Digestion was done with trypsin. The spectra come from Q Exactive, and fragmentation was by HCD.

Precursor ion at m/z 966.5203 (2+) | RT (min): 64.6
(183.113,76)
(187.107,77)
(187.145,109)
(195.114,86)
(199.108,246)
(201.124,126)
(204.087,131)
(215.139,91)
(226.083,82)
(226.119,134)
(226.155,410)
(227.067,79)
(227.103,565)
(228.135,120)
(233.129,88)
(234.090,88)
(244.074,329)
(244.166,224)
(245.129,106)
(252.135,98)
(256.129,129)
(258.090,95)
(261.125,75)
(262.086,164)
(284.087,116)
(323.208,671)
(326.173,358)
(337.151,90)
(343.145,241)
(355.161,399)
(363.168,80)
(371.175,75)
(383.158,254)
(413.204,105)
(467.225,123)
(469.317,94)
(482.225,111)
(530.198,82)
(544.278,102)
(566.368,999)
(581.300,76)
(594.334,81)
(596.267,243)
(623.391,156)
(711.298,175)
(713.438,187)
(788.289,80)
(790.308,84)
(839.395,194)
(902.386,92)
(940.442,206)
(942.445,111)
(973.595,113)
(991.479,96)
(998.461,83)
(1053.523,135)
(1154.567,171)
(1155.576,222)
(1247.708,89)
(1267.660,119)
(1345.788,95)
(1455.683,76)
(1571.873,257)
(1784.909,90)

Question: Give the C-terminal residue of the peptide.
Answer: Lysine [K].

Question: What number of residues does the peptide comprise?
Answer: The peptide is 17 residues long.

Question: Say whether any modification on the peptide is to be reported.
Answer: Yes. Modification list: carbamidomethylation on C1.

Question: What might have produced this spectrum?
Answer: C[Carbamidomethyl]TVPEVSSVFIFPPKPK
Assignment confidence: high, 99%
Lower-ranked matches: nothing close

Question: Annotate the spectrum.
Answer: 226.16 [y2-H2O], 234.09 [a2], 244.07 [b2-H2O], 244.17 [y2], 262.09 [b2], 323.21 [internal PPK], 326.17 [internal VPE], 343.15 [b3-H2O], 413.20 [internal PEVS], 469.32 [y4], 566.37 [y5], 713.44 [y6], 973.60 [y8], 1345.79 [y12], 1571.87 [y14]

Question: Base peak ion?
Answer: mz=566.368; ion=y5; description=the last 5 residues (PPKPK), charge 1+

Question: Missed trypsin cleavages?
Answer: Missed sites: 0.